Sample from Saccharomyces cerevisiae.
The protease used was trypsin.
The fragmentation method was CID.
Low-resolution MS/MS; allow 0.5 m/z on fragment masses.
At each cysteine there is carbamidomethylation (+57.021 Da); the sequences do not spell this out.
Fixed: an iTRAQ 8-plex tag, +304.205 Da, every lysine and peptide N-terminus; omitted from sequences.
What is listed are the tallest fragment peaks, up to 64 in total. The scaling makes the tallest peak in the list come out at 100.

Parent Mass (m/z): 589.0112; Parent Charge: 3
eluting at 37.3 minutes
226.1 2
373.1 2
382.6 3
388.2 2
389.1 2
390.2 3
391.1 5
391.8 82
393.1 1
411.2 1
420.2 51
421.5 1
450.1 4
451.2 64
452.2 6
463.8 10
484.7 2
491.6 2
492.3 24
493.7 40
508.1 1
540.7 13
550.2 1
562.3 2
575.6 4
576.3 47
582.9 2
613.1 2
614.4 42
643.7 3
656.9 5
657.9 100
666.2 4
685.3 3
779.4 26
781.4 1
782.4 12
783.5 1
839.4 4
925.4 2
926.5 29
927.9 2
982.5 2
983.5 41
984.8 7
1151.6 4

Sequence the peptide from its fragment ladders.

With m/z 589.0112 and charge 3+, the precursor has a neutral mass of 1764.012 Da.

Starting from water plus a proton (19.018), the y series reads from the C-terminus:
y1 451.2: +432.2 = K(+304.21)
y2 614.4: +163.2 = Y
y3 685.3: +70.9 = A
y4 782.4: +97.1 = P
y5 839.4: +57.0 = G
From the last y ion to the intact peptide (MH+): 925.6 = an open gap

Stepping through the b ions from the N-terminus, beginning from a proton (1.007):
b(n) 779.4: +778.4 = an open gap
b(n) 926.5: +147.1 = F
b(n) 983.5: +57.0 = G
b(n) 1151.6: +168.1 = possibly A + P (order not shown)
Delta mass, final b ion to full peptide (MH+ minus water): 595.4 = possibly K(+304.21) + Y (order not shown)

The steps fix {778.4}FGPAYK, where a mass stands for residues that they leave open.

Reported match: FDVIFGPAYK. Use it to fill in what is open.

Gap 778.4 -> (+304.21)-FDVI (778.453)
The whole peptide comes to 1764.007 Da, against 1764.012 measured.

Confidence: 0.99
Annotation:
y1++	226.1
b4++	390.2
y4++	391.8
y5++	420.2
y1+	451.2
b5++	463.8
b6++	492.3
y6++	493.7
b7++	540.7
b8++	576.3
precursor-H2O+++	582.9
y2+	614.4
b9++ or y9++	657.9
y3+	685.3
b4+	779.4
y4+	782.4
y4+ iso1	783.5
y5+	839.4
b5+	926.5
b6+	983.5
b8+	1151.6